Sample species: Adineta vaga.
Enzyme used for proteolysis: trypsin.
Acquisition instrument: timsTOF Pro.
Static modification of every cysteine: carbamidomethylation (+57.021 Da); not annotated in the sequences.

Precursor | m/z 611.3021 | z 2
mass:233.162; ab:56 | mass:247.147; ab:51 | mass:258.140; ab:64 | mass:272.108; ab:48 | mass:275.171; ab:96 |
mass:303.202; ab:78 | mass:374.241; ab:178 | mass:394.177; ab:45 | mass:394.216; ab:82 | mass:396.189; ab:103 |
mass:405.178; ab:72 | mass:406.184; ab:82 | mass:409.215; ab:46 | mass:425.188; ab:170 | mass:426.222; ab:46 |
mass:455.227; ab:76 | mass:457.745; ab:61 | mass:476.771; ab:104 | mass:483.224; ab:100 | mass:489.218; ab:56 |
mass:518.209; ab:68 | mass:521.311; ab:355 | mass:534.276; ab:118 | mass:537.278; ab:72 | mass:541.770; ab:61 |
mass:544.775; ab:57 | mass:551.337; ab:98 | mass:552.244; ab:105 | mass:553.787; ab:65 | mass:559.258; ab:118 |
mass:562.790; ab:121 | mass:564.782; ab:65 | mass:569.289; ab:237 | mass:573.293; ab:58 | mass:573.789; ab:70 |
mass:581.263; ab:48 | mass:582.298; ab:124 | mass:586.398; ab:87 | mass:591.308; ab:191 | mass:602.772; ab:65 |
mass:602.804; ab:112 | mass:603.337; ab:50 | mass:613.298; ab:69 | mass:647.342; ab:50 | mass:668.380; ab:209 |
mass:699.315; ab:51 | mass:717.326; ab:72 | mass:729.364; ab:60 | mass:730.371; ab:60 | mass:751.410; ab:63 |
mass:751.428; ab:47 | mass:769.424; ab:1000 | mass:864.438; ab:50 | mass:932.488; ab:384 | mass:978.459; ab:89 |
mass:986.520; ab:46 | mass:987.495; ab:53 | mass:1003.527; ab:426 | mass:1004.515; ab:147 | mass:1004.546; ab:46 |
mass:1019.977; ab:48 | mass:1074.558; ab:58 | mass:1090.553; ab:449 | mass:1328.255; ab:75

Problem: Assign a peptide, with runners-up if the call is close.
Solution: MSAYTFFVQK, 0.99

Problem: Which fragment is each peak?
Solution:
* 275.171 = y2+
* 374.241 = y3+
* 521.311 = y4+
* 668.380 = y5+
* 769.424 = y6+
* 932.488 = y7+
* 1003.527 = y8+
* 1090.553 = y9+
* 751.410 = y6-H2O+
* 457.745 = y7-H2O++
* 272.108 = b3-H2O+
* 247.147 = int FV
* 394.216 = int FFV
* 396.189 = int TFF
* 483.224 = int AYTF
* 559.258 = int YTFF

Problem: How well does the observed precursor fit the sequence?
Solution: Expected m/z 611.3023; deviation -0.3 ppm.